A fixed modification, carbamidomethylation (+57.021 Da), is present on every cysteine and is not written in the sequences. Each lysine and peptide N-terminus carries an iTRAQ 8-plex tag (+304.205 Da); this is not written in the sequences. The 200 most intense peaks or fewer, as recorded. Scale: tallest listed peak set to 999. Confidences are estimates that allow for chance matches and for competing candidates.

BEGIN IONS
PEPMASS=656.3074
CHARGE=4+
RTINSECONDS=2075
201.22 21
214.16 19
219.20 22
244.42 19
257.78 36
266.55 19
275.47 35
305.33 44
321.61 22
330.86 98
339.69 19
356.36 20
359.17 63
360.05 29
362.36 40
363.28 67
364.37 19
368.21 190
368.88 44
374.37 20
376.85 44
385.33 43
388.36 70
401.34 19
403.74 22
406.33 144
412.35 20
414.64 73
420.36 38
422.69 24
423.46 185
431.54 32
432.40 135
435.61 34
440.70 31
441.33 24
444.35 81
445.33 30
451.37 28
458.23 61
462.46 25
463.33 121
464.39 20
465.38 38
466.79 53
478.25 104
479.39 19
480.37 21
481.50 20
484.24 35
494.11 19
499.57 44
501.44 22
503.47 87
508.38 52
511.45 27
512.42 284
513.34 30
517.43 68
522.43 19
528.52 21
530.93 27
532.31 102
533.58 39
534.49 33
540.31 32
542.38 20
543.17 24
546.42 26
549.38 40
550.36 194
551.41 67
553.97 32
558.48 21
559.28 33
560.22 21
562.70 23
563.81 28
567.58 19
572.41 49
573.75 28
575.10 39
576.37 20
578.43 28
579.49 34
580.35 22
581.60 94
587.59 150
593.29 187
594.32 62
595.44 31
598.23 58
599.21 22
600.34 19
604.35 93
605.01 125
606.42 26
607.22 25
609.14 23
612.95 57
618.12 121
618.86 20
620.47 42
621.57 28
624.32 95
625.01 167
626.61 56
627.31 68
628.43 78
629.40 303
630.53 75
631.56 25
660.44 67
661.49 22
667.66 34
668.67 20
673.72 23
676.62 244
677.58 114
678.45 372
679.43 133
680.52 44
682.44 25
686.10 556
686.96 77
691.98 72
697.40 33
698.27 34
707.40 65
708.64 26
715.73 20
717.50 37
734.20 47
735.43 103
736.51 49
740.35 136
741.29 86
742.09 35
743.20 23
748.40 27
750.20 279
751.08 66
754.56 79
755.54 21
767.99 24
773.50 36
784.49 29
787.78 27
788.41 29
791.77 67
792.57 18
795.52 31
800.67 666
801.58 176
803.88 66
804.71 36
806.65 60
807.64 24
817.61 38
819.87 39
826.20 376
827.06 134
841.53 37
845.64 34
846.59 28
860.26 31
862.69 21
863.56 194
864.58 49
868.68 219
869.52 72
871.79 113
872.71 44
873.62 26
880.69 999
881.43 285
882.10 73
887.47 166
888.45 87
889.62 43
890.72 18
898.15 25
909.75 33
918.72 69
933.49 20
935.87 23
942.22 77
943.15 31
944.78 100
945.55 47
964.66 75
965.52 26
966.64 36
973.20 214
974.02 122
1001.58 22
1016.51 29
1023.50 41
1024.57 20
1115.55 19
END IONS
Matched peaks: y3+ +TSR (363.28); y4+ +D (478.25); y5+ +D (593.29); y6+ +M(+15.99) (740.35); y7+ +F (887.47); y7++ (444.35); y8+ +E (1016.51); y11++ +VRV (686.10); y12++ +Q (750.20); y13++ +T (800.67); y14++ +C (880.69); y14+++ (587.59); y15++ +Q (944.78); y16++ +G (973.20); b1+ +T (406.33); b2+ +G (463.33); b3+ +S (550.36); b4+ +Q (678.45); b5+ +G (735.43); b6+ +Q (863.56); b6++ (432.40); b7+ +C (1023.50); b7++ (512.42); b10++ +TQV (676.62); b13++ +RVE (868.68); b3-H2O+ (532.31); y3+ isotope (364.37); b2+ isotope (464.39); y4+ isotope (479.39); b3+ isotope (551.41); y5+ isotope (594.32); b4+ isotope (679.43); b5+ isotope (736.51); b6+ isotope (864.58); y7+ isotope (888.45); b7+ isotope (1024.57)
Proposed peptides:
1. TGSQGQCTQVRVEFM(+15.99)DDTSR - 99%
Modifications: oxidation on M15
Monoisotopic mass: 2621.2117 Da
Precursor error: -4.3 ppm
Backbone bonds with an ion: 16 of 19
Measured neutral mass: 2621.200 Da
Stretches of unproven order: R11-V12, T18-R20

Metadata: The sample originates from Rattus rattus. Experimental condition: material: INS-1E insulinoma cells; strain: INS-1E. Protease for the digest: trypsin. Instrument = LTQ Orbitrap Velos; fragmentation = CID. MS2 resolution: low (0.5 m/z tolerance).